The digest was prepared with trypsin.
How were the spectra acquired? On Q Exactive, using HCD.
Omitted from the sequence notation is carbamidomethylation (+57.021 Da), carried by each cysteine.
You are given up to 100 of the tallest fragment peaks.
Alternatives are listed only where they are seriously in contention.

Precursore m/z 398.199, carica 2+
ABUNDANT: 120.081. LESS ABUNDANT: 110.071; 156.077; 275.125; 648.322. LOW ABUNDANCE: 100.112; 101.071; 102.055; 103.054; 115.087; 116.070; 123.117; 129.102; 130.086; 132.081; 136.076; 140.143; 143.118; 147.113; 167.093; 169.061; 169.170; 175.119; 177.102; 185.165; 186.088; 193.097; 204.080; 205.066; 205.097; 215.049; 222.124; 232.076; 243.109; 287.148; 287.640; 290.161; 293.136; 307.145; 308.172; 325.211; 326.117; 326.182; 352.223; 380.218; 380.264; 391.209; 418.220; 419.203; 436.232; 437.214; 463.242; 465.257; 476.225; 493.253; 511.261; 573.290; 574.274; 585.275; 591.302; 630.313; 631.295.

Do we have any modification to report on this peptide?
Negative.

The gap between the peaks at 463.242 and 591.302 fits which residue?
The interval measures 128.060 and matches glutamine (Q), residue mass 128.059.

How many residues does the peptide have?
It has 7 residues.

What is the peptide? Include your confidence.
FGQGIHH
Conf.: 98%

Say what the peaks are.
101.071  immonium Q
110.071  immonium H
120.081  immonium F
156.077  y1
177.102  a2
186.088  GQ internal
205.097  b2
243.109  GQG internal
275.125  y2-H2O
287.640  y5-NH3(2+)
293.136  y2
308.172  GIH internal
436.232  QGIH internal
463.242  y4
574.274  y5-NH3
591.302  y5
631.295  y6-NH3
648.322  y6

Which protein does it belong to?
Suprabasin (SBSN, Q6UWP8), residues 224 to 230.

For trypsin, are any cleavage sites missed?
No site was missed.

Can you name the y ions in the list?
y1, y2, y4, y5 and y6.